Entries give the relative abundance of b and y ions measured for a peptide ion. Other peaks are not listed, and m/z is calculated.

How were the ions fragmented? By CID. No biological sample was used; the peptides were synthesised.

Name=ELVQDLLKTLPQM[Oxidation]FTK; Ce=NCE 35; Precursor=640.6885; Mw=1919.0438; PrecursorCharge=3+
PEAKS
384.191[14%] = y6++
470.261[1%] = b4
520.803[4%] = b9++
555.305[3%] = y9++
577.345[11%] = b10++
611.847[2%] = y10++
668.389[2%] = y11++
725.902[6%] = y12++
767.376[100%] = y6
789.932[9%] = y13++
811.456[1%] = b7
839.466[12%] = y14++
880.460[1%] = y7
981.507[1%] = y8
1040.599[4%] = b9
1153.683[2%] = b10
$$$$

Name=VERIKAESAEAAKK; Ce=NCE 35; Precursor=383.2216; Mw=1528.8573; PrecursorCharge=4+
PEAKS
147.113[8%] = y1
173.626[7%] = y3++
182.780[2%] = y5+++
209.145[46%] = y4++
229.118[5%] = b2
235.469[2%] = y7+++
273.666[4%] = y5++
275.208[10%] = y2
276.164[2%] = b7+++
302.163[4%] = y9+++
305.175[6%] = b8+++
309.184[3%] = y6++
313.703[26%] = b5++
328.854[4%] = b9+++
344.861[2%] = y10+++
346.245[36%] = y3
349.221[9%] = b6++
352.701[19%] = y7++
371.868[3%] = b10+++
385.219[3%] = b3
395.547[2%] = b11+++
413.743[12%] = b7++
417.282[79%] = y4
419.226[4%] = b12+++
434.589[34%] = y12+++
452.740[27%] = y9++
457.259[25%] = b8++
461.925[9%] = b13+++
477.604[60%] = y13+++
492.777[100%] = b9++
498.303[15%] = b4
516.788[3%] = y10++
546.325[19%] = y5
557.299[47%] = b10++
592.817[11%] = b11++
617.362[3%] = y6
626.398[13%] = b5
628.336[6%] = b12++
697.436[4%] = b6
704.394[6%] = y7
826.478[3%] = b7
$$$$

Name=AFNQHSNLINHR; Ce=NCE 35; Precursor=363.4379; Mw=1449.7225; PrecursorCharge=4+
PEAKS
219.113[8%] = b2
330.846[2%] = y8+++
333.156[2%] = b3
400.178[5%] = b7++
411.546[100%] = y10+++
426.221[9%] = y3
427.236[6%] = y7++
456.720[2%] = b8++
461.214[39%] = b4
495.765[5%] = y8++
539.305[1%] = y4
$$$$

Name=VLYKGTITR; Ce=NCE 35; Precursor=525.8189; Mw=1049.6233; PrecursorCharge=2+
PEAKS
175.119[4%] = y1
213.160[14%] = b2
276.167[3%] = y2
331.697[2%] = b6++
338.211[10%] = y6++
376.223[6%] = b3
389.251[4%] = y3
419.743[84%] = y7++
476.285[31%] = y8++
490.298[7%] = y4
504.318[6%] = b4
547.320[100%] = y5
561.340[2%] = b5
675.415[35%] = y6
775.471[1%] = b7
838.478[46%] = y7
876.519[3%] = b8
$$$$

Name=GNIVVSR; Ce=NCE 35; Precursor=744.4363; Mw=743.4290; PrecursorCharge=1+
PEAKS
262.151[8%] = y2
285.156[86%] = b3
361.219[12%] = y3
384.224[100%] = b4
460.288[15%] = y4
483.293[44%] = b5
570.325[12%] = b6
573.372[16%] = y5
687.415[2%] = y6
$$$$

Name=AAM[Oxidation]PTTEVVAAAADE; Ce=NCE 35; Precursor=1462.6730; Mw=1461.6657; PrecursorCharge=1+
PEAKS
589.265[1%] = b6
646.304[1%] = y7
718.308[3%] = b7
745.373[2%] = y8
817.376[12%] = b8
874.415[1%] = y9
916.444[37%] = b9
987.482[53%] = b10
1058.519[93%] = b11
1129.556[100%] = b12
1173.563[13%] = y12
1200.593[72%] = b13
1315.620[30%] = b14
1320.599[3%] = y13
$$$$

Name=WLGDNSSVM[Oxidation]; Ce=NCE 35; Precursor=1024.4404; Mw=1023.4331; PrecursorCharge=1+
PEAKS
352.154[4%] = y3
439.186[10%] = y4
472.219[16%] = b4
553.229[16%] = y5
586.262[15%] = b5
668.256[5%] = y6
673.294[16%] = b6
725.277[89%] = y7
760.326[23%] = b7
838.361[11%] = y8
859.394[100%] = b8
$$$$

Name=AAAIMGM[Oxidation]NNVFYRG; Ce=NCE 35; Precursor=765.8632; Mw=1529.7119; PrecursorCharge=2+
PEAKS
232.140[7%] = y2
327.203[10%] = b4
395.204[31%] = y3
458.243[13%] = b5
515.265[4%] = b6
537.245[2%] = y9++
542.272[100%] = y4
602.766[19%] = y10++
641.341[13%] = y5
659.308[38%] = y11++
662.300[10%] = b7
694.826[30%] = y12++
728.347[57%] = b13++
730.345[7%] = y13++
755.383[5%] = y6
776.343[3%] = b8
869.426[16%] = y7
890.386[8%] = b9
989.454[66%] = b10
1016.462[12%] = y8
1073.483[86%] = y9
1136.523[28%] = b11
1204.524[57%] = y10
1299.586[21%] = b12
1317.608[3%] = y11
$$$$

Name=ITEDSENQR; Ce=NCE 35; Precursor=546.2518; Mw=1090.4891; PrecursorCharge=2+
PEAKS
175.119[6%] = y1
215.139[18%] = b2
303.178[6%] = y2
317.151[2%] = y5++
417.220[32%] = y3
439.186[17%] = y7++
459.209[18%] = b4
489.710[23%] = y8++
633.295[20%] = y5
675.283[5%] = b6
748.322[48%] = y6
877.365[100%] = y7
917.385[3%] = b8
978.412[24%] = y8
$$$$

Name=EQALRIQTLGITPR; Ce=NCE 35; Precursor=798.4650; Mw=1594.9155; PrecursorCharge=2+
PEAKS
272.172[5%] = y2
329.146[3%] = b3
373.219[3%] = y3
486.303[2%] = y4
499.803[9%] = y9++
543.325[10%] = y5
577.854[1%] = y10++
598.331[8%] = b5
634.396[2%] = y11++
656.409[5%] = y6
669.914[5%] = y12++
711.415[7%] = b6
733.944[100%] = y13++
757.457[9%] = y7
839.473[3%] = b7
885.515[12%] = y8
940.521[2%] = b8
998.599[20%] = y9
1053.605[5%] = b9
1110.627[5%] = b10
1223.711[11%] = b11
1324.758[11%] = b12
1421.811[2%] = b13
$$$$